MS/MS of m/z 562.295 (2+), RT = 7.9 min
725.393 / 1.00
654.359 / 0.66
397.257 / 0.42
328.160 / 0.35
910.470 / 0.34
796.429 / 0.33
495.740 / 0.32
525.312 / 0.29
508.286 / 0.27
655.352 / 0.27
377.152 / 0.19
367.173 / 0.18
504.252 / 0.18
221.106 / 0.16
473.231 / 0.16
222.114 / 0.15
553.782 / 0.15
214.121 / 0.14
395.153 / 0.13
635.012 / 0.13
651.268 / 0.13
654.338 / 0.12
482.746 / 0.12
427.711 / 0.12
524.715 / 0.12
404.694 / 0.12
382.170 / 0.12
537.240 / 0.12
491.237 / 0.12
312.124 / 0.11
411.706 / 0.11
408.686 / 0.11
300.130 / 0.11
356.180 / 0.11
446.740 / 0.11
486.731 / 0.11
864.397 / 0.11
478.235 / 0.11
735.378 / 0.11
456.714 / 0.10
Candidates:
1. VNNAAEQHLK (0.99)
Mods: none | Molecular formula: C47H78N16O16 | Monoisotopic mass: 1122.5782 Da | Bonds covered: 7 of 9 | Measured neutral mass: 1122.575 Da | Specificity: one end was not made by the enzyme | Stretches of unproven order: V1-N2, L9-K10
What each peak is: 214.12: b2 | 300.13: int(NNA) | 328.16: b3 | 382.17: b4-NH3 | 397.26: y3 | 446.74: y8-H2O^2+ | 504.25: y9-NH3^2+ | 508.29: y4-NH3 | 525.31: y4 | 553.78: precursor-NH3^2+ | 654.36: y5 | 725.39: y6 | 796.43: y7 | 864.40: b8 | 910.47: y8

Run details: MS used: timsTOF Pro.